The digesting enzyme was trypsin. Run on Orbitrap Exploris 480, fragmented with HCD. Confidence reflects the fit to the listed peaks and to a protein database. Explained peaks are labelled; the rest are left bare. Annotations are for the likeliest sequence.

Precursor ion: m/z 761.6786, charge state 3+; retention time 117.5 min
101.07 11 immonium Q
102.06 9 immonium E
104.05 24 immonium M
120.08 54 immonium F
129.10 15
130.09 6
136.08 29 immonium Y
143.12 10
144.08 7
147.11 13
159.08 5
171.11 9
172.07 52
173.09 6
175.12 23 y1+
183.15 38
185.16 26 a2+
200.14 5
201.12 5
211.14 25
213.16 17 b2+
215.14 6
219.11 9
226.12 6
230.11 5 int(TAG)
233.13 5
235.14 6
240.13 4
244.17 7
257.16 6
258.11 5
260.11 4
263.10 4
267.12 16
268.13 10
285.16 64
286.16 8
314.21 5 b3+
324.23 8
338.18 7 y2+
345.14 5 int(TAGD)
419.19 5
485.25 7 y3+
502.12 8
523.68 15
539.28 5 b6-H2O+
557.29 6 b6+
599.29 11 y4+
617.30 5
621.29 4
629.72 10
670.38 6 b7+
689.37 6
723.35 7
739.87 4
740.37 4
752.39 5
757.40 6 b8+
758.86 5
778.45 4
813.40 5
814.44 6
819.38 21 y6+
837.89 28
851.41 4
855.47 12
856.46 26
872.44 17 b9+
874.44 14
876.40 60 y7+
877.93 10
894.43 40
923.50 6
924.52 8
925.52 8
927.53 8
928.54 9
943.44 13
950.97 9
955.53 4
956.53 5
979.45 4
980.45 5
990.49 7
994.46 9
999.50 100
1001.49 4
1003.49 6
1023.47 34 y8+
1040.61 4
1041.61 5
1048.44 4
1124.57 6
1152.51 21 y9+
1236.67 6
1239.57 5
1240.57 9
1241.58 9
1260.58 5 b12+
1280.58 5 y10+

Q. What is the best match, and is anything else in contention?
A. IVTAGDLSDMQEFGGYNFYR 90%

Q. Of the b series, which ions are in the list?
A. b2, b3, b6, b7, b8, b9 and b12.

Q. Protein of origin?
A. Rhizobium leguminosarum bv. viciae chromosome complete genome, strain 3841 (RL1526, Q1MJ39, Rhizobium johnstonii), residues 221 to 240 (other genes whose proteins hold it: 17).

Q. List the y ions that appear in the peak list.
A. y1, y2, y3, y4, y6, y7, y8, y9 and y10.

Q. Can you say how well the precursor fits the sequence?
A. A theoretical m/z of 761.6844 puts the error at -7.6 ppm.